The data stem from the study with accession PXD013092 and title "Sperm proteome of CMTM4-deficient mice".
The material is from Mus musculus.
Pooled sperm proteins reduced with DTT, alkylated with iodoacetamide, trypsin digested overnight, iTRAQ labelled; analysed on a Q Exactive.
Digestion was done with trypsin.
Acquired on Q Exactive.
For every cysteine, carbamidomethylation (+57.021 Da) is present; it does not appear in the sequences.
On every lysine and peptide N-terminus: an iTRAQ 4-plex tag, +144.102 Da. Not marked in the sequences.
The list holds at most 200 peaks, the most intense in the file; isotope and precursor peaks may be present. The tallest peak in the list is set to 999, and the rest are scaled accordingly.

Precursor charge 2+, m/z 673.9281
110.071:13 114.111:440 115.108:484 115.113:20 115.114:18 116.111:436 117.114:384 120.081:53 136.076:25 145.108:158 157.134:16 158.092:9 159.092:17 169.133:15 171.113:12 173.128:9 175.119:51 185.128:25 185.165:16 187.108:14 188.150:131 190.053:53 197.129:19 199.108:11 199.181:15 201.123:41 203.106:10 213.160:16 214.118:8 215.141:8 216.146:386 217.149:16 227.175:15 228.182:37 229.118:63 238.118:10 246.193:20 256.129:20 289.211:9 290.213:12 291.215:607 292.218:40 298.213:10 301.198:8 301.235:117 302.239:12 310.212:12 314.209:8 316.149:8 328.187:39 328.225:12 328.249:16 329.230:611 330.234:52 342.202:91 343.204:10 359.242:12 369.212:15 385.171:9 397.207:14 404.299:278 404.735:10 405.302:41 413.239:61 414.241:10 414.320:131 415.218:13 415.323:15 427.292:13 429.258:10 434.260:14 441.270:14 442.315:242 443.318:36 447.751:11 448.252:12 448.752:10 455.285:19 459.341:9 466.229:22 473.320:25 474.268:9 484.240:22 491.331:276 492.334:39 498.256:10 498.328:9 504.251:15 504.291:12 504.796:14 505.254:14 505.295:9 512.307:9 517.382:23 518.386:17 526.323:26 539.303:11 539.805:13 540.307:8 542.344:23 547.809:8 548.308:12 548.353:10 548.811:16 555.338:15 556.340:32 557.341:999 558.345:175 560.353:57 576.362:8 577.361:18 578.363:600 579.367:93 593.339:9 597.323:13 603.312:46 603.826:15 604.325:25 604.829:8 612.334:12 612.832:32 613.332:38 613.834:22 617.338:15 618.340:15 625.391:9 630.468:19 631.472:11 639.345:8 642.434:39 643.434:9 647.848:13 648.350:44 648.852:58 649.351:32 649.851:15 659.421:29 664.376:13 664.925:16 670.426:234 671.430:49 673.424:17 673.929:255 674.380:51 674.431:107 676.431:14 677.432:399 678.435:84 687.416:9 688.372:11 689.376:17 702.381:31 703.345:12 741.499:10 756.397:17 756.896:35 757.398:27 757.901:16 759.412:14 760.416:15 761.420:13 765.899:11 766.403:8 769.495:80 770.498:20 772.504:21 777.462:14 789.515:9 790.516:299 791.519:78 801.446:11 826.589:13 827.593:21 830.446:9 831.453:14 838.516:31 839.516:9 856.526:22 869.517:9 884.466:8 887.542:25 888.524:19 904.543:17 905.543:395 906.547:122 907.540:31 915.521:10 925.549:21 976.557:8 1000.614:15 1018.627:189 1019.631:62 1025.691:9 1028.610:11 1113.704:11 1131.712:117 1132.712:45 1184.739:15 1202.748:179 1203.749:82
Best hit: ALIDIVSSLK (99%)
Mods: only the fixed ones | Error: -0.6 ppm | Intensity explained: 81% | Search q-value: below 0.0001 | Protein match: Acyl-CoA 6-desaturase (Fads2, Q9Z0R9) | Position in protein: 422-431 | Protein's organism: Mus musculus | Observed mass: 1345.842 Da | Stretches of unproven order: none
Interpreted peaks: 114.11 is tag reporter, 115.11 is tag reporter, 115.11 is tag reporter, 115.11 is tag reporter, 116.11 is tag reporter, 117.11 is tag reporter, 145.11 is whole tag, 173.13 is int. SL-CO, 185.17 is int. IV-CO, 187.11 is int. VS, 188.15 is a(1), 199.18 is int. LI-CO, 201.12 is int. SL, 213.16 is int. IV, 216.15 is b(1), 217.15 is b(1) 13C, 227.18 is int. LI, 229.12 is int. ID, 291.22 is y(1), 292.22 is y(1) 13C, 301.24 is a(2), 302.24 is a(2) 13C, 328.19 is int. DIV, 329.23 is b(2), 330.23 is b(2) 13C, 342.20 is int. LID, 343.20 is int. LID 13C, 404.30 is y(2), 405.30 is y(2) 13C, 414.32 is a(3), 415.22 is int. DIVS, 415.32 is a(3) 13C, 441.27 is int. IDIV, 442.32 is b(3), 443.32 is b(3) 13C, 455.29 is int. LIDI, 473.32 is y(3)-H2O, 491.33 is y(3), 492.33 is y(3) 13C, 557.34 is b(4), 558.35 is b(4) 13C, 560.35 is y(4)-H2O, 578.36 is y(4), 579.37 is y(4) 13C, 642.43 is a(5), 643.43 is a(5) 13C, 659.42 is y(5)-H2O, 664.93 is prec-H2O++, 670.43 is b(5), 671.43 is b(5) 13C, 673.93 is prec++, 674.43 is prec++ 13C, 677.43 is y(5), 678.44 is y(5) 13C, 741.50 is a(6), 769.50 is b(6), 770.50 is b(6) 13C, 772.50 is y(6)-H2O, 790.52 is y(6), 791.52 is y(6) 13C, 838.52 is b(7)-H2O, 839.52 is b(7)-H2O 13C, 856.53 is b(7), 888.52 is y(7)-NH3, 905.54 is y(7), 906.55 is y(7) 13C, 925.55 is b(8)-H2O, 1000.61 is y(8)-H2O, 1018.63 is y(8), 1019.63 is y(8) 13C, 1113.70 is y(9)-H2O, 1131.71 is y(9), 1132.71 is y(9) 13C